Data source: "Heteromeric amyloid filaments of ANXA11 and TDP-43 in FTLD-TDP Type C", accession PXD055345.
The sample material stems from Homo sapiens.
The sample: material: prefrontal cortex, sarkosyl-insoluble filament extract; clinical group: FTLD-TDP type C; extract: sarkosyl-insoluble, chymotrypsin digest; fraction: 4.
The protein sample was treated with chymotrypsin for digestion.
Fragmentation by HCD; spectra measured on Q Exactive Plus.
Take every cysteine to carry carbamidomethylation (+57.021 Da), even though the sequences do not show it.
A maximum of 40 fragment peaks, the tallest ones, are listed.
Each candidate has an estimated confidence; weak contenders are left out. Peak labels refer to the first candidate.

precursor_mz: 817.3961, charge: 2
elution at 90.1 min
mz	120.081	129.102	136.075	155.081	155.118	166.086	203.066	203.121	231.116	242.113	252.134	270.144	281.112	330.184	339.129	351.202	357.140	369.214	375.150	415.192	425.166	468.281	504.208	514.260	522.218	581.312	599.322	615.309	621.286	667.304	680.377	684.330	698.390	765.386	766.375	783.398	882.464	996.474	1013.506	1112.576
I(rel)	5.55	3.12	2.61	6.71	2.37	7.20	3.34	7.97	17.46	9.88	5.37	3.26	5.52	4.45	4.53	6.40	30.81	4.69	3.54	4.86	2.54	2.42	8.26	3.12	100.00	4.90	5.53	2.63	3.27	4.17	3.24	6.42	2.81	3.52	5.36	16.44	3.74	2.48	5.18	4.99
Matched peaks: y(1) +F at 166.086, y(2) +D at 281.112, y(4) +GS at 425.166, y(5) +P at 522.218, y(6) +V at 621.286, b(2) +VM at 231.116, b(3) +V at 330.184, b(6) +PAT at 599.322, b(7) +V at 698.390, b(10) +SNN at 1013.506, b(11) +V at 1112.576, y(5)-H2O at 504.208, b(6)-H2O at 581.312, b(7)-H2O at 680.377, b(10)-NH3 at 996.474, a(2) at 203.121, int. PG at 155.081, int. SD at 203.066, int. PGS at 242.113, int. PAT-H2O at 252.134, int. PAT at 270.144, int. PGSD at 357.140, int. VPAT at 369.214, int. VSNN at 415.192, immonium F at 120.081
Sequence: VMVPATVSNNVPGSDF, probability 99%
Mods: none; Formula: C71H112N18O24S; Monoisotopic mass: 1632.7818 Da; Intensity explained: 79%; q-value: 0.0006; Protein match: ATP-dependent 6-phosphofructokinase, platelet type (PFKP, Q01813); Protein positions: 533-548; Observed mass: 1632.778 Da; Stretches of unproven order: V1-M2, P4-T6, S8-N10, G13-S14